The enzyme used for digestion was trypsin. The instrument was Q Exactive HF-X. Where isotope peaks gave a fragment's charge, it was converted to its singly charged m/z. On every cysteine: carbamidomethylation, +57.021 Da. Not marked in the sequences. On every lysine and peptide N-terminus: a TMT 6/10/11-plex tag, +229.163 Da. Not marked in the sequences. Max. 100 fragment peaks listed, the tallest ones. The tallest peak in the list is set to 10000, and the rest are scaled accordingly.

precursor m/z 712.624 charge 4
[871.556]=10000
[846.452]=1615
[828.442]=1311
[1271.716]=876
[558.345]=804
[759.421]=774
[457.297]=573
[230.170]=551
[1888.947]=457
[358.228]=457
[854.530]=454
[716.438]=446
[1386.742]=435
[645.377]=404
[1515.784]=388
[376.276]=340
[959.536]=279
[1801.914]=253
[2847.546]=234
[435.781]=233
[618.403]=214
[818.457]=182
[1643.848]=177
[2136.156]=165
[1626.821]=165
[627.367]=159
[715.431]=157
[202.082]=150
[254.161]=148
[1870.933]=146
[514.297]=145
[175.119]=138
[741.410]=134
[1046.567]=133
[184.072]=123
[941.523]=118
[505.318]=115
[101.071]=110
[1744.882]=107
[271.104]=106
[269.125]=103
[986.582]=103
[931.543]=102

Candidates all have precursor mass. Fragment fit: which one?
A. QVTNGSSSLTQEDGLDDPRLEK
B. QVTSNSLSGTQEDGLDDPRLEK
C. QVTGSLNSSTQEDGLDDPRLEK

Best fit: B

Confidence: 0.99
Annotated peaks: y1 (376.28), y2 (505.32), y3 (618.40), y5 (871.56), y6 (986.58), y9 (1271.72), y10 (1386.74), y11 (1515.78), y12 (1643.85), y13 (1744.88), y14 (1801.91), y15 (1888.95), b1 (358.23), b2 (457.30), b3 (558.35), b4 (645.38), b5 (759.42), b6 (846.45), b7 (959.54), b8 (1046.57), y5-NH3 (854.53), y12-NH3 (1626.82), y15-H2O (1870.93), b4-H2O (627.37), b5-H2O (741.41), b6-H2O (828.44), b7-H2O (941.52), a6 (818.46), a7 (931.54), int. SN-H2O (184.07), int. SN (202.08), int. PR (254.16), Imm-Q (101.07), whole tag (230.17)